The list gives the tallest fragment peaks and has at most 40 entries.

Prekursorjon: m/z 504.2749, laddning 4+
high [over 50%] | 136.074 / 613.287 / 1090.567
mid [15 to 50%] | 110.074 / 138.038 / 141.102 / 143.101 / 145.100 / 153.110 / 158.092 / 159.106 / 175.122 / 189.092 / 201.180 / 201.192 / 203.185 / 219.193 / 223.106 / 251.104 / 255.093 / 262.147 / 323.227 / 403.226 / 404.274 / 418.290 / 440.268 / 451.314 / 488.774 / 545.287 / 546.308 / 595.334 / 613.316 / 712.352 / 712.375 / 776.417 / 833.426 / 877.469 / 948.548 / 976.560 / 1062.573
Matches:
#1 (itraq8)-REGETVNVLVSYTSR (0.99)
Mods: an iTRAQ 8-plex tag on the N-terminus; Precursor mass error: -4.6 ppm; Observed mass: 2013.070 Da
Fragment ions:
| m/z | ion |
|---|---|
| 1090.567 | b7 |
| 136.074 | Y immonium |
| 613.287 | y5 |
| 712.352 | y6 |
| 175.122 | y1 |
| 877.469 | b5 |
| 776.417 | b4 |
| 595.334 | b8++ |
| 158.092 | y1-NH3 |
| 488.774 | b6++ |
| 1062.573 | a7 |
| 262.147 | y2 |

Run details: The sample originates from Arachis hypogaea. Sample details: run type: fraction series; material: shell; extract: high-pH reversed-phase peptide fraction; itraq channels: mixed treatment conditions. Proteins were subjected to digestion with trypsin. Measurements were performed with TripleTOF 5600 as the instrument.